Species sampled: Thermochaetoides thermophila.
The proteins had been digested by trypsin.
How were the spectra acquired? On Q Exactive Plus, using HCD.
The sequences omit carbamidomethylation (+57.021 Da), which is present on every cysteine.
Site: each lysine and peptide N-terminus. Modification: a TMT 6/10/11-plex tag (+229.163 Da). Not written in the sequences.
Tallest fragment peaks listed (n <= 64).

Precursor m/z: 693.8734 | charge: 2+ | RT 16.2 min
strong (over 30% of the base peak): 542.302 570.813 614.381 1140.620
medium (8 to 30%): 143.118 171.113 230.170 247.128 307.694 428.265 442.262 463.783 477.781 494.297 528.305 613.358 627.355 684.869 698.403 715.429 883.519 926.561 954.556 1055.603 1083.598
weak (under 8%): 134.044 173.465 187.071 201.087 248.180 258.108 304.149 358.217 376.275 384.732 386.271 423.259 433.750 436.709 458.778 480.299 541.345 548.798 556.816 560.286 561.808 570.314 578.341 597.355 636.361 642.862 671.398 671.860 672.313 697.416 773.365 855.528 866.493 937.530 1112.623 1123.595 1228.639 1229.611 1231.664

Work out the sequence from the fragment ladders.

The precursor at m/z 693.8734, charge 2+, has a neutral mass of 1385.732 Da.

y series, C-terminal end first, starting from the mass of water plus a proton (19.018):
y1 134.044: +115.026 = D
y2 247.128: +113.084 = L/I
y3 304.149: +57.021 = G
y(n) 672.313: +368.164 = an unresolved gap
y(n) 773.365: +101.052 = T
The whole peptide (MH+) lies 613.37 above the last y ion, matching an unresolved gap

b-ion series, N-terminus onward, starting at 1.007 (a proton):
b1 386.271: +385.264 = R with the terminal +229.16
b3 614.381: +228.110 = a gap that could be D + L/I, or E + V, or M + P
b4 715.429: +101.048 = T
b6 883.519: +168.090 = a gap that could be A + P
b7 954.556: +71.037 = A
b8 1083.598: +129.042 = E
b9 1140.620: +57.022 = G
MH+ less water exceeds the last b ion by 228.11, corresponding to a gap that could be D + L/I, or E + V, or M + P

The steps fix R(228.110 Da)T(168.090 Da)AEGLD, where a mass stands for residues that they leave open. Any L could be I.

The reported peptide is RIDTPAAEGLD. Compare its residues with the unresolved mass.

Gap 228.110 -> ID (228.111)
Gap 168.090 -> PA (168.090)
The whole peptide comes to 1385.735 Da, against 1385.732 measured.

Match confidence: 99%
Fragment assignments:
ion	m/z
y1	134.044
internal-GL-CO	143.118
internal-GL	171.113
internal-EG	187.071
internal-AE	201.087
whole tag	230.170
y2	247.128
internal-AEG	258.108
y3	304.149
b1	386.271
b6-NH3 2+	433.750
b6 2+	442.262
b7 2+	477.781
b8 2+	542.302
b9-H2O 2+	561.808
b9 2+	570.813
b3-NH3	597.355
b3	614.381
b10 2+	627.355
y7	672.313
p-H2O 2+	684.869
b4-H2O	697.416
b4-NH3	698.403
b4	715.429
y8	773.365
a6	855.528
b6-NH3	866.493
b6	883.519
a7	926.561
b7-NH3	937.530
b7	954.556
a8	1055.603
b8	1083.598
a9	1112.623
b9-NH3	1123.595
b9	1140.620